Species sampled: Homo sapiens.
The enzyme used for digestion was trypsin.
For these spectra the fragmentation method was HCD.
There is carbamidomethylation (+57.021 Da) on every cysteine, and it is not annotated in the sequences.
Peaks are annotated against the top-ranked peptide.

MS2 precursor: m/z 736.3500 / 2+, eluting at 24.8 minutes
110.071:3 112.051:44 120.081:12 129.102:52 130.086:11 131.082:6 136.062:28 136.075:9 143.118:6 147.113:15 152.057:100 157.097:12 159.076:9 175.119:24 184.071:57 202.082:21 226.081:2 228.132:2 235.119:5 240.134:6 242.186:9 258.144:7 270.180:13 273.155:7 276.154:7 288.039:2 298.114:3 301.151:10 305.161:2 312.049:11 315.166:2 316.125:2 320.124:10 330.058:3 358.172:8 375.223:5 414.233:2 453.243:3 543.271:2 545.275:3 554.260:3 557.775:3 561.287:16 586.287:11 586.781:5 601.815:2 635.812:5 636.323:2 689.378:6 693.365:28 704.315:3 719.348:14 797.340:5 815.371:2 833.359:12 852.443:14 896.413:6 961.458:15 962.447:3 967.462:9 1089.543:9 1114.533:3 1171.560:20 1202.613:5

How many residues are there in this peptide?
It has 13 residues.

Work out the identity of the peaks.
immonium F = 120.081, y1-H2O = 129.102, y1-NH3 = 130.086, immonium Y = 136.075, y1 = 147.113, b2-H2O = 184.071, b2 = 202.082, int. AVG = 228.132, y2-H2O = 258.144, a3 = 273.155, y2 = 276.154, b3 = 301.151, int. KGE = 315.166, int. GFD = 320.124, b4 = 358.172, y3 = 375.223, int. KGEV = 414.233, y5-H2O = 543.271, int. FDYK = 554.260, y9(2+) = 557.775, y5 = 561.287, y10(2+) = 586.287, y11(2+) = 635.812, y6 = 689.378, y7 = 852.443, y8 = 967.462, y9 = 1114.533, y10 = 1171.560

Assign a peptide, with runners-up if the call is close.
[+43.0058]-SAVGFDYKGEVEK
Certainty: 90%
Alternatives: none close